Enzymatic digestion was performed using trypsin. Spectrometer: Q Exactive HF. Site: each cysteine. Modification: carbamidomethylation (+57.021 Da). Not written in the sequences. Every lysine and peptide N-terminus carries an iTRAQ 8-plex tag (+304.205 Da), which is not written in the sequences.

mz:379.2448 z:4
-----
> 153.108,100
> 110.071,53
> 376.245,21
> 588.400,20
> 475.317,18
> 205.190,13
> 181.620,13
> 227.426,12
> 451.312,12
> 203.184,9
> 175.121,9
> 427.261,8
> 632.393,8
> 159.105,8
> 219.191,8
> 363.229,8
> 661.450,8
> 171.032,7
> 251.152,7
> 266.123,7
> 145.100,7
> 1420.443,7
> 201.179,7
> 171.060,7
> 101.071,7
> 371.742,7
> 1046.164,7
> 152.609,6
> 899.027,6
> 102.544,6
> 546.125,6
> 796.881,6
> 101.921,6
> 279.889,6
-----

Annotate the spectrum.
451.312 = y1, 661.450 = y3, 376.245 = b1, 475.317 = b2, 588.400 = b3, 363.229 = b4 2+, 427.261 = b5 2+, 101.071 = imm(Q), 110.071 = imm(H)

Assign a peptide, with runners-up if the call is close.
AVLHQPLK, secure, 99%

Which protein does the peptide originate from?
SEC24 homolog D, COPII coat complex component (SEC24D, A0A452G372), residues 796 to 803; it is shared, with other genes numbering 2.

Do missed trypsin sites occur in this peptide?
Zero.